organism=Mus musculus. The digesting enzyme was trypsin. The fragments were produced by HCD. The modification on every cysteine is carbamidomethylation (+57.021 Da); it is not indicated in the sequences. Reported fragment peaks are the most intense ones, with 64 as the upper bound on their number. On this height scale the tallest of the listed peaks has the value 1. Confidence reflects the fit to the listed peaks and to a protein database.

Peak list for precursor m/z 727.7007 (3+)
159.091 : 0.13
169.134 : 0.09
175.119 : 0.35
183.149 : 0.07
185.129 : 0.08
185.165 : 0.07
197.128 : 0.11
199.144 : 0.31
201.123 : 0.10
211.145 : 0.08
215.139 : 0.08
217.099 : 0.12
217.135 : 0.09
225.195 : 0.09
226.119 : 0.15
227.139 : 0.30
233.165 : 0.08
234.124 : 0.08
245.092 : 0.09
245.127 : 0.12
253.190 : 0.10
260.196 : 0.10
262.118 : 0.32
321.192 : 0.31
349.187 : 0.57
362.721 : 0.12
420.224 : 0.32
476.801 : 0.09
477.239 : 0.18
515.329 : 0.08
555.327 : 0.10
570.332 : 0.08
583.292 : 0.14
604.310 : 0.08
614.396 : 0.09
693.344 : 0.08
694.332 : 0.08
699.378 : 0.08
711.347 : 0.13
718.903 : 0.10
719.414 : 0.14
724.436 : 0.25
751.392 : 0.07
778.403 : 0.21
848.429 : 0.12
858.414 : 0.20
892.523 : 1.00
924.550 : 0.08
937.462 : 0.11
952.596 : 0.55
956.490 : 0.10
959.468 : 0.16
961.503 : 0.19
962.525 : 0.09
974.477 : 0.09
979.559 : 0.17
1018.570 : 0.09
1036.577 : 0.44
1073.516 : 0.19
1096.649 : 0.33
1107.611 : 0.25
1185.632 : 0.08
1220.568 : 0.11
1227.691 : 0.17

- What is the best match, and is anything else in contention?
  FNVDKPFIFNTFQCYLK (99%)

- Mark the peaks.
  a2 at 234.124, b2-NH3 at 245.092, y2 at 260.196, b2 at 262.118, y4 at 583.292, b5 at 604.310, y5-NH3 at 694.332, y5 at 711.347, b7 at 848.429, y6 at 858.414, y7 at 959.468, b8 at 961.503, y8 at 1073.516, y9 at 1220.568